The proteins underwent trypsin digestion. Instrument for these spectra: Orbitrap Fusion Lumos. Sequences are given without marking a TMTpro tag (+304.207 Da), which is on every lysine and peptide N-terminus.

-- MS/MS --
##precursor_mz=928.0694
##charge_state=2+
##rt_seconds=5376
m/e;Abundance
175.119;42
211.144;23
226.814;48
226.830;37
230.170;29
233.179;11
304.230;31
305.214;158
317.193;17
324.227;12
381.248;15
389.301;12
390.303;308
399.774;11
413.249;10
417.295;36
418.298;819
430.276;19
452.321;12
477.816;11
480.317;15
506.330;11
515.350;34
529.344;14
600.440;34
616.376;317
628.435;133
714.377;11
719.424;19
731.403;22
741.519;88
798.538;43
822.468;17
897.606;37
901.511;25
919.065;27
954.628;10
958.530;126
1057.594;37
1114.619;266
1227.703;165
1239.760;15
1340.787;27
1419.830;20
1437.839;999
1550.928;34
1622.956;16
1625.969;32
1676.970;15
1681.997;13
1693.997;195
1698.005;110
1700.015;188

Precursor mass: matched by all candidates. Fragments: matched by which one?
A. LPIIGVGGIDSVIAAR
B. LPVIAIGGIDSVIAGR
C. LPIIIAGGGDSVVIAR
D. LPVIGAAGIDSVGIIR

A

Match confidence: confident, 99%
Ion assignments:
175.119 y1
317.193 y3
430.276 y4
529.344 y5
616.376 y6
731.403 y7
901.511 y9
958.530 y10
1057.594 y11
1114.619 y12
1227.703 y13
1340.787 y14
1437.839 y15
719.424 y15^2+
418.298 b1
515.350 b2
628.435 b3
741.519 b4
798.538 b5
897.606 b6
954.628 b7
1239.760 b10
413.249 y4-NH3
714.377 y7-NH3
1419.830 y15-H2O
390.303 a1
600.440 a3
919.065 p-H2O^2+
211.144 internal PI
324.227 internal PII
381.248 internal PIIG
480.317 internal PIIGV
305.214 whole tag